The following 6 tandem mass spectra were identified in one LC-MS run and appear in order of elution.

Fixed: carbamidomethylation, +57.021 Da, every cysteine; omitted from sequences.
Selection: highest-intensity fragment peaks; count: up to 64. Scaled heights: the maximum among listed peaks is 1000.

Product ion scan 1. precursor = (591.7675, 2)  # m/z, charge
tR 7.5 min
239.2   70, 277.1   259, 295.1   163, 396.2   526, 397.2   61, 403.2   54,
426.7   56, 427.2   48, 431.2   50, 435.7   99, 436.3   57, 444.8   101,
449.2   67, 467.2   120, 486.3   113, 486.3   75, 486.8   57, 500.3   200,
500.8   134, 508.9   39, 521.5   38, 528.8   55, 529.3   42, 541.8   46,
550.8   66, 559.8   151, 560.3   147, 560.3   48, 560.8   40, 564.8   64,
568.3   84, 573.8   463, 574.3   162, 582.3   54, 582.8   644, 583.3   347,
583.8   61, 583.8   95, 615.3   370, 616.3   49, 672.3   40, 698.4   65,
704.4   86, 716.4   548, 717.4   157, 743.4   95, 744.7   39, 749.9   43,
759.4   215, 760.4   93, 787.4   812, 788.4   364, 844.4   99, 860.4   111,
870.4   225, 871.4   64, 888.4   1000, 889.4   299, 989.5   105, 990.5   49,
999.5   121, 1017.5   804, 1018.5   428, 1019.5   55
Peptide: VRTEETATEM(ox)
Probability: 99%
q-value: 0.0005
Peak identities:
239.2   70 = b2-NH3+, 277.1   259 = y2-H2O+, 295.1   163 = y2+, 396.2   526 = y3+, 397.2   61 = y3+ isotope, 403.2   54 = unknown,
426.7   56 = unknown, 427.2   48 = unknown, 431.2   50 = unknown, 435.7   99 = unknown, 436.3   57 = unknown, 444.8   101 = b8++,
449.2   67 = y4-H2O+, 467.2   120 = y4+, 486.3   113 = b4+, 486.3   75 = unknown, 486.8   57 = unknown, 500.3   200 = unknown,
500.8   134 = unknown, 508.9   39 = unknown, 521.5   38 = unknown, 528.8   55 = unknown, 529.3   42 = unknown, 541.8   46 = unknown,
550.8   66 = unknown, 559.8   151 = unknown, 560.3   147 = unknown, 560.3   48 = unknown, 560.8   40 = unknown, 564.8   64 = unknown,
568.3   84 = y5+, 573.8   463 = unknown, 574.3   162 = unknown, 582.3   54 = unknown, 582.8   644 = precursor-H2O++, 583.3   347 = unknown,
583.8   61 = unknown, 583.8   95 = unknown, 615.3   370 = b5+, 616.3   49 = b5+ isotope, 672.3   40 = unknown, 698.4   65 = b6-H2O+,
704.4   86 = unknown, 716.4   548 = b6+, 717.4   157 = b6+ isotope, 743.4   95 = unknown, 744.7   39 = unknown, 749.9   43 = unknown,
759.4   215 = a7+, 760.4   93 = unknown, 787.4   812 = b7+, 788.4   364 = b7+ isotope, 844.4   99 = unknown, 860.4   111 = a8+,
870.4   225 = b8-H2O+, 871.4   64 = unknown, 888.4   1000 = b8+, 889.4   299 = b8+ isotope, 989.5   105 = a9+, 990.5   49 = unknown,
999.5   121 = b9-H2O+, 1017.5   804 = b9+, 1018.5   428 = b9+ isotope, 1019.5   55 = unknown

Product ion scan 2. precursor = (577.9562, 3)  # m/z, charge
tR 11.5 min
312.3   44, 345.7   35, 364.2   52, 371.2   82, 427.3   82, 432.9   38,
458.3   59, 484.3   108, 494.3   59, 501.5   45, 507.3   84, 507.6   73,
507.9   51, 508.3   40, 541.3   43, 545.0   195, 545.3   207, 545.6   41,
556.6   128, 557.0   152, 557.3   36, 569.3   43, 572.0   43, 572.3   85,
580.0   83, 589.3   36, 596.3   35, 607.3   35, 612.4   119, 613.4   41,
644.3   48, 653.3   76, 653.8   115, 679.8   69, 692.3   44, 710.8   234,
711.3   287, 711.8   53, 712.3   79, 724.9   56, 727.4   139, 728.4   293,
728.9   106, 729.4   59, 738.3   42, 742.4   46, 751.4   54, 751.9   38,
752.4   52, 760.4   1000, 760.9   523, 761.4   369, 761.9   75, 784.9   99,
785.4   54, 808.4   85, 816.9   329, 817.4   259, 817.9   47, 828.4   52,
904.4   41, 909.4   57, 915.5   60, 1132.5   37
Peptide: VLVDKM(ox)DSTDQISKH
Probability: 99%
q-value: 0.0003
Peak identities:
312.3   44 = b3+, 345.7   35 = unknown, 364.2   52 = y6++, 371.2   82 = y3+, 427.3   82 = b4+, 432.9   38 = unknown,
458.3   59 = y8++, 484.3   108 = y4+, 494.3   59 = unknown, 501.5   45 = unknown, 507.3   84 = unknown, 507.6   73 = unknown,
507.9   51 = unknown, 508.3   40 = unknown, 541.3   43 = unknown, 545.0   195 = unknown, 545.3   207 = y14+++, 545.6   41 = unknown,
556.6   128 = unknown, 557.0   152 = unknown, 557.3   36 = unknown, 569.3   43 = unknown, 572.0   43 = unknown, 572.3   85 = precursor-H2O+++,
580.0   83 = unknown, 589.3   36 = y10++, 596.3   35 = unknown, 607.3   35 = unknown, 612.4   119 = y5+, 613.4   41 = y5+ isotope,
644.3   48 = unknown, 653.3   76 = y11++, 653.8   115 = unknown, 679.8   69 = unknown, 692.3   44 = unknown, 710.8   234 = y12++,
711.3   287 = unknown, 711.8   53 = unknown, 712.3   79 = unknown, 724.9   56 = b13++, 727.4   139 = y6+, 728.4   293 = unknown,
728.9   106 = unknown, 729.4   59 = unknown, 738.3   42 = unknown, 742.4   46 = unknown, 751.4   54 = unknown, 751.9   38 = unknown,
752.4   52 = unknown, 760.4   1000 = y13++, 760.9   523 = unknown, 761.4   369 = unknown, 761.9   75 = unknown, 784.9   99 = unknown,
785.4   54 = unknown, 808.4   85 = unknown, 816.9   329 = y14++, 817.4   259 = b7+, 817.9   47 = unknown, 828.4   52 = y7+,
904.4   41 = b8+, 909.4   57 = unknown, 915.5   60 = y8+, 1132.5   37 = unknown

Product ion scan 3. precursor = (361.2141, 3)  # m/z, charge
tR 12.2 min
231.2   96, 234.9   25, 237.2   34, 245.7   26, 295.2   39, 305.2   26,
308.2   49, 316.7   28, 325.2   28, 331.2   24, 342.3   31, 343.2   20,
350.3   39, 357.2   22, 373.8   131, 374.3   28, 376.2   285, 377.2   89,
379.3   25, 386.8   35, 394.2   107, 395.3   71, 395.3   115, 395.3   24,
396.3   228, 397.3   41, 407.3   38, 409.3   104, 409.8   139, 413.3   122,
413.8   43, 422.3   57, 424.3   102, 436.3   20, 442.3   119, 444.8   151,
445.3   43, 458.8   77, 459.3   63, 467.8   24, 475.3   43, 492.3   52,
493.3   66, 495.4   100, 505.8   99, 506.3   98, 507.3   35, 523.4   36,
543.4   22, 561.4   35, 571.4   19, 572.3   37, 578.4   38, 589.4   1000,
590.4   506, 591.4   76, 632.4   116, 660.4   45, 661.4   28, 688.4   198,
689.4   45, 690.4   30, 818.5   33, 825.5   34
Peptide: AGKHVPRAVF
Probability: 99%
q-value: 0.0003
Peak identities:
231.2   96 = unknown, 234.9   25 = unknown, 237.2   34 = unknown, 245.7   26 = unknown, 295.2   39 = y5++, 305.2   26 = unknown,
308.2   49 = unknown, 316.7   28 = unknown, 325.2   28 = unknown, 331.2   24 = unknown, 342.3   31 = unknown, 343.2   20 = unknown,
350.3   39 = unknown, 357.2   22 = unknown, 373.8   131 = b7++, 374.3   28 = unknown, 376.2   285 = b4-H2O+, 377.2   89 = unknown,
379.3   25 = unknown, 386.8   35 = unknown, 394.2   107 = b4+, 395.3   71 = unknown, 395.3   115 = unknown, 395.3   24 = unknown,
396.3   228 = unknown, 397.3   41 = unknown, 407.3   38 = unknown, 409.3   104 = b8++, 409.8   139 = unknown, 413.3   122 = y7++,
413.8   43 = unknown, 422.3   57 = unknown, 424.3   102 = unknown, 436.3   20 = unknown, 442.3   119 = unknown, 444.8   151 = unknown,
445.3   43 = unknown, 458.8   77 = b9++, 459.3   63 = unknown, 467.8   24 = unknown, 475.3   43 = unknown, 492.3   52 = y4+,
493.3   66 = b5+, 495.4   100 = unknown, 505.8   99 = y9++, 506.3   98 = unknown, 507.3   35 = unknown, 523.4   36 = unknown,
543.4   22 = unknown, 561.4   35 = unknown, 571.4   19 = unknown, 572.3   37 = unknown, 578.4   38 = unknown, 589.4   1000 = y5+,
590.4   506 = unknown, 591.4   76 = unknown, 632.4   116 = unknown, 660.4   45 = unknown, 661.4   28 = unknown, 688.4   198 = y6+,
689.4   45 = y6+ isotope, 690.4   30 = unknown, 818.5   33 = unknown, 825.5   34 = y7+

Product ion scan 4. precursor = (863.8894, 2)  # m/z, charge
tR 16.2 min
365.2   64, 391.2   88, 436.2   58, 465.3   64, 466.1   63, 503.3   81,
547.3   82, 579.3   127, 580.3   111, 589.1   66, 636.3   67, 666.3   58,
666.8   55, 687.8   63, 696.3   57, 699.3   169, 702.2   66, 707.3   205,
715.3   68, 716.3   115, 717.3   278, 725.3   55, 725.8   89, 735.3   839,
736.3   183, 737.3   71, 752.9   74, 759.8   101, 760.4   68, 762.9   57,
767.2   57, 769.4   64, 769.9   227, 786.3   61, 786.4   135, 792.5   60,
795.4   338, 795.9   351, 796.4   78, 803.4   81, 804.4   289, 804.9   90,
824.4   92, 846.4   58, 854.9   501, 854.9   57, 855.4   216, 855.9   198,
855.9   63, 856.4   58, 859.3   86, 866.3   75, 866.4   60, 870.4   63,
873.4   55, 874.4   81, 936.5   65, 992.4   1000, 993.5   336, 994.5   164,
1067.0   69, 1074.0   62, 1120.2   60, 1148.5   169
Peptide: STFQDGVPKTEGDSSAT
Probability: 99%
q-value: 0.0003
Peak identities:
365.2   64 = y4+, 391.2   88 = unknown, 436.2   58 = a4+, 465.3   64 = unknown, 466.1   63 = unknown, 503.3   81 = unknown,
547.3   82 = unknown, 579.3   127 = b5+, 580.3   111 = unknown, 589.1   66 = unknown, 636.3   67 = b6+, 666.3   58 = y7+,
666.8   55 = unknown, 687.8   63 = unknown, 696.3   57 = y14++, 699.3   169 = unknown, 702.2   66 = unknown, 707.3   205 = a7+,
715.3   68 = unknown, 716.3   115 = unknown, 717.3   278 = b7-H2O+, 725.3   55 = unknown, 725.8   89 = unknown, 735.3   839 = b7+,
736.3   183 = b7+ isotope, 737.3   71 = unknown, 752.9   74 = unknown, 759.8   101 = unknown, 760.4   68 = unknown, 762.9   57 = unknown,
767.2   57 = y8+, 769.4   64 = unknown, 769.9   227 = y15++, 786.3   61 = unknown, 786.4   135 = unknown, 792.5   60 = unknown,
795.4   338 = unknown, 795.9   351 = unknown, 796.4   78 = unknown, 803.4   81 = unknown, 804.4   289 = b16++ or a8+, 804.9   90 = unknown,
824.4   92 = unknown, 846.4   58 = unknown, 854.9   501 = precursor-H2O++, 854.9   57 = unknown, 855.4   216 = unknown, 855.9   198 = unknown,
855.9   63 = unknown, 856.4   58 = unknown, 859.3   86 = unknown, 866.3   75 = unknown, 866.4   60 = unknown, 870.4   63 = unknown,
873.4   55 = unknown, 874.4   81 = unknown, 936.5   65 = unknown, 992.4   1000 = y10+, 993.5   336 = y10+ isotope, 994.5   164 = unknown,
1067.0   69 = unknown, 1074.0   62 = unknown, 1120.2   60 = unknown, 1148.5   169 = y12+

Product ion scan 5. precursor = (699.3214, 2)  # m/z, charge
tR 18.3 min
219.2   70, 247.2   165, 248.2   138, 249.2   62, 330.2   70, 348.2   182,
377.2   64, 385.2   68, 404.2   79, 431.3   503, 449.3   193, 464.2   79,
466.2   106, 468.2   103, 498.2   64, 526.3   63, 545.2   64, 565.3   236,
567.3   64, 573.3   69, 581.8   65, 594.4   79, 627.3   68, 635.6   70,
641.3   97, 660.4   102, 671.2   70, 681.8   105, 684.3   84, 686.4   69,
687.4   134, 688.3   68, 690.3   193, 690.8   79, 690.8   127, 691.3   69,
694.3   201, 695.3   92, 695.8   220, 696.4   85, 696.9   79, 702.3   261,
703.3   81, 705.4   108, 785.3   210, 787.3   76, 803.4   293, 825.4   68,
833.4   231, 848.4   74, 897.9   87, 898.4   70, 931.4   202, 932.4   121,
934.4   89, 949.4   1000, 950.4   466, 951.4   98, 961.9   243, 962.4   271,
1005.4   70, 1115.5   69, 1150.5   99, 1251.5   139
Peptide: FVTTPGTETSETQ
Probability: 99%
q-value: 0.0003
Peak identities:
219.2   70 = a2+, 247.2   165 = b2+, 248.2   138 = y2+, 249.2   62 = unknown, 330.2   70 = b3-H2O+, 348.2   182 = b3+,
377.2   64 = y3+, 385.2   68 = unknown, 404.2   79 = unknown, 431.3   503 = b4-H2O+, 449.3   193 = b4+, 464.2   79 = y4+,
466.2   106 = unknown, 468.2   103 = unknown, 498.2   64 = unknown, 526.3   63 = unknown, 545.2   64 = unknown, 565.3   236 = y5+,
567.3   64 = unknown, 573.3   69 = unknown, 581.8   65 = unknown, 594.4   79 = unknown, 627.3   68 = unknown, 635.6   70 = unknown,
641.3   97 = unknown, 660.4   102 = unknown, 671.2   70 = unknown, 681.8   105 = unknown, 684.3   84 = unknown, 686.4   69 = b7-H2O+,
687.4   134 = unknown, 688.3   68 = unknown, 690.3   193 = precursor-H2O++, 690.8   79 = unknown, 690.8   127 = unknown, 691.3   69 = unknown,
694.3   201 = y6+, 695.3   92 = y6+ isotope, 695.8   220 = unknown, 696.4   85 = unknown, 696.9   79 = unknown, 702.3   261 = unknown,
703.3   81 = unknown, 705.4   108 = unknown, 785.3   210 = unknown, 787.3   76 = unknown, 803.4   293 = unknown, 825.4   68 = unknown,
833.4   231 = b8+, 848.4   74 = unknown, 897.9   87 = unknown, 898.4   70 = unknown, 931.4   202 = y9-H2O+, 932.4   121 = unknown,
934.4   89 = b9+, 949.4   1000 = y9+, 950.4   466 = y9+ isotope, 951.4   98 = unknown, 961.9   243 = unknown, 962.4   271 = unknown,
1005.4   70 = unknown, 1115.5   69 = unknown, 1150.5   99 = b11+, 1251.5   139 = b12+

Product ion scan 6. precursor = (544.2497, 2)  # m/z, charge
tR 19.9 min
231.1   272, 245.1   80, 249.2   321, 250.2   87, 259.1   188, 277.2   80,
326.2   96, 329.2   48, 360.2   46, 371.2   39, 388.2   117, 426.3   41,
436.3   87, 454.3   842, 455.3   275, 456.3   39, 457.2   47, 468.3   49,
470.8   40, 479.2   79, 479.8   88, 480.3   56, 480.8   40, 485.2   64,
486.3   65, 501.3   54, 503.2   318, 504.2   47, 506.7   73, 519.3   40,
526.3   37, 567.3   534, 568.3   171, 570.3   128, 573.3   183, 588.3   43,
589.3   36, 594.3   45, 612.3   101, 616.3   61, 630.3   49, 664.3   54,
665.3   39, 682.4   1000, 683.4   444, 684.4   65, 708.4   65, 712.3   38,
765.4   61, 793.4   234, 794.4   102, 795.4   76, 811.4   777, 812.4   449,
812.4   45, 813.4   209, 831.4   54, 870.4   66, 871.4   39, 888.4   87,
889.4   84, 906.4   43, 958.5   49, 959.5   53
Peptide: EFEDIKSGY
Probability: 99%
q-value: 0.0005
Peak identities:
231.1   272 = unknown, 245.1   80 = unknown, 249.2   321 = a2+, 250.2   87 = unknown, 259.1   188 = b2-H2O+, 277.2   80 = b2+,
326.2   96 = y3+, 329.2   48 = unknown, 360.2   46 = unknown, 371.2   39 = unknown, 388.2   117 = b3-H2O+, 426.3   41 = unknown,
436.3   87 = y4-H2O+, 454.3   842 = y4+, 455.3   275 = y4+ isotope, 456.3   39 = unknown, 457.2   47 = unknown, 468.3   49 = unknown,
470.8   40 = unknown, 479.2   79 = unknown, 479.8   88 = y8++, 480.3   56 = unknown, 480.8   40 = unknown, 485.2   64 = unknown,
486.3   65 = unknown, 501.3   54 = unknown, 503.2   318 = b4-H2O+, 504.2   47 = b4-H2O+ isotope, 506.7   73 = unknown, 519.3   40 = unknown,
526.3   37 = unknown, 567.3   534 = y5+, 568.3   171 = y5+ isotope, 570.3   128 = unknown, 573.3   183 = unknown, 588.3   43 = unknown,
589.3   36 = unknown, 594.3   45 = unknown, 612.3   101 = unknown, 616.3   61 = b5-H2O+, 630.3   49 = unknown, 664.3   54 = y6-H2O+,
665.3   39 = unknown, 682.4   1000 = y6+, 683.4   444 = y6+ isotope, 684.4   65 = unknown, 708.4   65 = unknown, 712.3   38 = unknown,
765.4   61 = unknown, 793.4   234 = y7-H2O+, 794.4   102 = unknown, 795.4   76 = unknown, 811.4   777 = y7+, 812.4   449 = y7+ isotope,
812.4   45 = unknown, 813.4   209 = unknown, 831.4   54 = b7-H2O+, 870.4   66 = unknown, 871.4   39 = unknown, 888.4   87 = b8-H2O+,
889.4   84 = unknown, 906.4   43 = b8+, 958.5   49 = y8+, 959.5   53 = unknown

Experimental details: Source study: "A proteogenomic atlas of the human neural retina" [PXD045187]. Sample from Homo sapiens. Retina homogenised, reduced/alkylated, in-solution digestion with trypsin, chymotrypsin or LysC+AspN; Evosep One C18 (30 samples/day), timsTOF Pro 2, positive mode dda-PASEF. Experimental condition: material: neural retina; clinical group: healthy (no visual impairment). Protein digestion was performed with chymotrypsin. Run on timsTOF Pro 2. Fragment m/z values are accurate only to about 0.5.